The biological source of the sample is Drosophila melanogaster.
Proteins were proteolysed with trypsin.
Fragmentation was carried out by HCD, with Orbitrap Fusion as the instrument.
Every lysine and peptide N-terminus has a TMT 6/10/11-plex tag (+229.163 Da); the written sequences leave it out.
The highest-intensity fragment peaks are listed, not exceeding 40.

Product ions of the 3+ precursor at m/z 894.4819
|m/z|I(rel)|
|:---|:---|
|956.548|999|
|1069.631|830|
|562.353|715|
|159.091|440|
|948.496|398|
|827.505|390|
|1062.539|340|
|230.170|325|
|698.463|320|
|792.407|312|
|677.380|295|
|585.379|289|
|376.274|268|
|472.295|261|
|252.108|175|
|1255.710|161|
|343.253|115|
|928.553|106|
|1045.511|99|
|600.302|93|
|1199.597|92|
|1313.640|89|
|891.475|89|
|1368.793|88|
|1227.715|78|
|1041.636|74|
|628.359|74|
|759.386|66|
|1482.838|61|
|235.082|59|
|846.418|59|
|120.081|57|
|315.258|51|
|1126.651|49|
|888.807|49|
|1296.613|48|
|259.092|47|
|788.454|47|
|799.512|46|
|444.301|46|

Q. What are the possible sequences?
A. LELLEELWLNHNGVDDWK
Estimated confidence: 99%

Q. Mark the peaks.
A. b6 = 956.55, b7 = 1069.63, y2 = 562.35, imm(W) = 159.09, y6 = 948.50, b5 = 827.51, y7 = 1062.54, whole tag = 230.17, b4 = 698.46, y4 = 792.41, y3 = 677.38, b3 = 585.38, y1 = 376.27, b2 = 472.30, internal NH = 252.11, b8 = 1255.71, b1 = 343.25, a6 = 928.55, y7-NH3 = 1045.51, y8^2 = 600.30, y8 = 1199.60, y9 = 1313.64, y5 = 891.48, b9 = 1368.79, a8 = 1227.72, a7 = 1041.64, b10 = 1482.84, a1 = 315.26, precursor-NH3^3 = 888.81, y9-NH3 = 1296.61, internal EE = 259.09, a5 = 799.51, a2 = 444.30